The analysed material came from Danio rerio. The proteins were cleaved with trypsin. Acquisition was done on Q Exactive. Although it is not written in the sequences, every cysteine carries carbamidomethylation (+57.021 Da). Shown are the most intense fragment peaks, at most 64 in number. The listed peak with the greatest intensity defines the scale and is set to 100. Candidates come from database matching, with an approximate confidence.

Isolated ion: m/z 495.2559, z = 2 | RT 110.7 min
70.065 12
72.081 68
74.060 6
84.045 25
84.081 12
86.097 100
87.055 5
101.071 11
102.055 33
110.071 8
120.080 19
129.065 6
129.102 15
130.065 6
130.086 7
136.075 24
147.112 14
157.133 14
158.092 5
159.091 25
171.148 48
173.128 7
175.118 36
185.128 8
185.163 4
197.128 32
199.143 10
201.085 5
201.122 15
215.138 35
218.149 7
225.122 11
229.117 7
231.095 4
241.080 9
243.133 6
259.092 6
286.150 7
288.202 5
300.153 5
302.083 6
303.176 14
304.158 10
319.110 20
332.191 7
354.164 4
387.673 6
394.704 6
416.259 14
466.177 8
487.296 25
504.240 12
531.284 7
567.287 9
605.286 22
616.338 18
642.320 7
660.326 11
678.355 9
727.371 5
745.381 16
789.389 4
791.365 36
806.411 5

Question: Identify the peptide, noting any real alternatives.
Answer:
- VVWTAEER: 0.99

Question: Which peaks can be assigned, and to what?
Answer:
m/z 72.081: imm(V)
m/z 74.060: imm(T)
m/z 84.045: imm(E-H2O)
m/z 102.055: imm(E)
m/z 158.092: y1-NH3
m/z 159.091: imm(W)
m/z 171.148: a2
m/z 175.118: y1
m/z 199.143: b2
m/z 286.150: y2-H2O
m/z 304.158: y2
m/z 387.673: y6-NH3(2+)
m/z 504.240: y4
m/z 605.286: y5
m/z 791.365: y6

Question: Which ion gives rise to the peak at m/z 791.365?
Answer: The signal at m/z 791.365 corresponds to y6, namely the last 6 residues (WTAEER), charge 1+.

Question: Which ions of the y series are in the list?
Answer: y1, y2, y4, y5 and y6.

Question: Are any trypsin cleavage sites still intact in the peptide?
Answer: None present.